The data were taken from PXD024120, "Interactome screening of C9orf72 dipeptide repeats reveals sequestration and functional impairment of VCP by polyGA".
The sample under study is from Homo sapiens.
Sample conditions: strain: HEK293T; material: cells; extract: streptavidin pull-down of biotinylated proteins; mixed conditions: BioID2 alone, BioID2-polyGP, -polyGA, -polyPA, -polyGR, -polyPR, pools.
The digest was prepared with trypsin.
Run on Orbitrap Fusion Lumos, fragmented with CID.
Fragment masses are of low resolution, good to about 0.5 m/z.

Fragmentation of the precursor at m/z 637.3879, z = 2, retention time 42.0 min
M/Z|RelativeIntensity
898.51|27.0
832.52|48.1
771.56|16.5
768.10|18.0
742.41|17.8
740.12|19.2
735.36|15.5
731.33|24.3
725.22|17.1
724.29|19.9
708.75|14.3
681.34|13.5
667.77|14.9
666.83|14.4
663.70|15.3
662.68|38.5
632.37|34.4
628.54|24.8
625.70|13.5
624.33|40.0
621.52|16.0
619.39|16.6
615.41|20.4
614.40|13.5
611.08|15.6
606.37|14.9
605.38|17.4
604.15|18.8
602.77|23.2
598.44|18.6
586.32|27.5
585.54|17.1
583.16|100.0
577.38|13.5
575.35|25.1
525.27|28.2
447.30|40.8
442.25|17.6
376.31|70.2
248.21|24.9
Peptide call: TGLAVTVGQAK(tmt)
Probability: 0.99
PTMs: a TMT 6/10/11-plex tag on K11
Elemental formula: C53[13C]4H101N14[15N]O17
Monoisotopic mass: 1272.7604 Da
Backbone bonds with an ion: 6 of 10
Protein match: Treacle protein (TCOF1, Q13428)
Position in protein: 706-716
Protein's organism: Homo sapiens
Measured neutral mass: 1272.761 Da
Fragment annotation: 376.31 is y1, 447.30 is y2, 575.35 is y3, 632.37 is y4, 731.33 is y5, 832.52 is y6, 442.25 is b5, 898.51 is b10, 525.27 is b6-18, 624.33 is b7-18, 681.34 is b8-18, 614.40 is y4-18 or a7, 628.54 is p-18^2